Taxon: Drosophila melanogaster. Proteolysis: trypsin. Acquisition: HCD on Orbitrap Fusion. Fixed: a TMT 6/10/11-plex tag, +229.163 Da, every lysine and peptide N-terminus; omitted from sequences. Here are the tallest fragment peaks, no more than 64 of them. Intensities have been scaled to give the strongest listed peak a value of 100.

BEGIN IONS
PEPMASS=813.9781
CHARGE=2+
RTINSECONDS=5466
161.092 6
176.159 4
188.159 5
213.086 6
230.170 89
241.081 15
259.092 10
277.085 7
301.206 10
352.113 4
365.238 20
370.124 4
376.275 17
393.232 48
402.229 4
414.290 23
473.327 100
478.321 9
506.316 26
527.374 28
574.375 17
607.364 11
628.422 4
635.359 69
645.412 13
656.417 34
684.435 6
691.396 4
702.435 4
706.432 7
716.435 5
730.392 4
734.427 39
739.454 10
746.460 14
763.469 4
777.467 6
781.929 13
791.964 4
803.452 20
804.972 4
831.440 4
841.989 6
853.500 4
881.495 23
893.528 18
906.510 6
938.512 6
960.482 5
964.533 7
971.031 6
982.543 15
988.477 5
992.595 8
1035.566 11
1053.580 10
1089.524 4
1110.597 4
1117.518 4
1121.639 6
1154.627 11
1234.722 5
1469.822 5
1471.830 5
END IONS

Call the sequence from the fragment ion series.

The precursor at m/z 813.9781, charge 2+, has a neutral mass of 1625.942 Da.

The y series goes from the C-terminus, and its starting value is water plus a proton (19.018):
y1 376.275: +357.257 = K(+229.16)
y2 473.327: +97.052 = P
y3 574.375: +101.048 = T
y4 645.412: +71.037 = A
y5 746.460: +101.048 = T
y6 893.528: +147.068 = F
y7 992.595: +99.067 = V
y8 1121.639: +129.044 = E
y9 1234.722: +113.083 = L/I
Taking the last y ion from MH+ leaves 392.23 = Y with the terminal +229.16

We read the b series from the N-terminus, starting from a proton (1.007):
b1 393.232: +392.225 = Y with the terminal +229.16
b2 506.316: +113.084 = L/I
b3 635.359: +129.043 = E
b4 734.427: +99.068 = V
b5 881.495: +147.068 = F
b6 982.543: +101.048 = T
b7 1053.580: +71.037 = A
b8 1154.627: +101.047 = T
Interval from the last b ion to the full peptide (MH+ less H2O): 454.31 = a gap (could be K(+229.16) + P, in either order)

Matched to YIEVFTATPK, 1625.943 Da calc. The masses do not tell L from I, so that choice is not read from the ladders.

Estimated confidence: 99%
Annotation: 230.170 = whole tag | 365.238 = a1 | 376.275 = y1 | 393.232 = b1 | 473.327 = y2 | 478.321 = a2 | 506.316 = b2 | 574.375 = y3 | 607.364 = a3 | 635.359 = b3 | 645.412 = y4 | 706.432 = a4 | 734.427 = b4 | 746.460 = y5 | 804.972 = precursor-H2O^2+ | 853.500 = a5 | 881.495 = b5 | 893.528 = y6 | 964.533 = b6-H2O | 982.543 = b6 | 992.595 = y7 | 1035.566 = b7-H2O | 1053.580 = b7 | 1121.639 = y8 | 1154.627 = b8 | 1234.722 = y9